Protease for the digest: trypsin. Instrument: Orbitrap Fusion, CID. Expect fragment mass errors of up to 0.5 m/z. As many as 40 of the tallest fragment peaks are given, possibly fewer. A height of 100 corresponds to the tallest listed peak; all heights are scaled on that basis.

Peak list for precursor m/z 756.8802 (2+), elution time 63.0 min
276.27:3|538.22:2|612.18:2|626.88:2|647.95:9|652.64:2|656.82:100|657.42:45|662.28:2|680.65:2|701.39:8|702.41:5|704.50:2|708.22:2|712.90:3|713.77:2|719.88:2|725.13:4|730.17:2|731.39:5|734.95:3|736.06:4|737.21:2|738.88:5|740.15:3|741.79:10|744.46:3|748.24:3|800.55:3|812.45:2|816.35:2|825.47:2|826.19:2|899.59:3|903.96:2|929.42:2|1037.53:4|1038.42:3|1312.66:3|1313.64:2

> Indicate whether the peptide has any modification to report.
Modifications to report: none.

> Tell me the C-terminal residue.
R, arginine.

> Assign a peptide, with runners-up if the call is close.
SLPGTQLDYFDTR
Estimated probability: 0.99

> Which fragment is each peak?
y2 = 276.27 | y4 = 538.22 | y5 = 701.39 | y6 = 816.35 | y7 = 929.42 | y11 = 1312.66 | y11 2+ = 656.82 | b8 = 812.45 | y11-H2O 2+ = 647.95 | y11 iso1 = 1313.64

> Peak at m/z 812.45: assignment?
m/z 812.45 corresponds to b8, i.e. the first 8 residues (SLPGTQLD), charge 1+.

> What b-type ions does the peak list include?
b8.